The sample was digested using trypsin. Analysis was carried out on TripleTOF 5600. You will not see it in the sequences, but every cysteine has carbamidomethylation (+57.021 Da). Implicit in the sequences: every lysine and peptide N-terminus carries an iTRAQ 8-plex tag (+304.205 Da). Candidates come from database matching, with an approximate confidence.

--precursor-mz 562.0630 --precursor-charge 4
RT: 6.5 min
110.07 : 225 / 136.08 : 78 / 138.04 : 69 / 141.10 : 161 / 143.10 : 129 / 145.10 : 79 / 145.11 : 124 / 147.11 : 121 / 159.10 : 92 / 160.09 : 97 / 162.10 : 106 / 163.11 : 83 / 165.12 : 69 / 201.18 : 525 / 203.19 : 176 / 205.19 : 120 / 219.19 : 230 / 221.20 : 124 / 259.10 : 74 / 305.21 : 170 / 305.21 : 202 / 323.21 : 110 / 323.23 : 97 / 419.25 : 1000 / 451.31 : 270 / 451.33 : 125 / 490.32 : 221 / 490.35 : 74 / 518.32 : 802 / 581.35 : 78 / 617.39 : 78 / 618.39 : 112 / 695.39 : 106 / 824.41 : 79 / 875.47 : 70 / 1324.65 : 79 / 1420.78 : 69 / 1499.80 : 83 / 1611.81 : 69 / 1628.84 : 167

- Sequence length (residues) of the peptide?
  11 residues.

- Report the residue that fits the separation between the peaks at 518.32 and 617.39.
  Delta = 99.07; match: valine (V) (residue mass 99.07).

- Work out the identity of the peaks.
  419.25 [b1]; 518.32 [b2]; 451.31 [y1]; 490.32 [a2]; 305.21 [cleaved tag]; 1628.84 [y8]; 1499.80 [y7]; 617.39 [b3]; 875.47 [b5]; 1611.81 [y8-NH3]

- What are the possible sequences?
  NVVEENKEDEK
Estimated confidence: 99%
Could also be: -

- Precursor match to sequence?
  The calculated m/z equals 562.0664; accordingly, the error equals -6.1 ppm.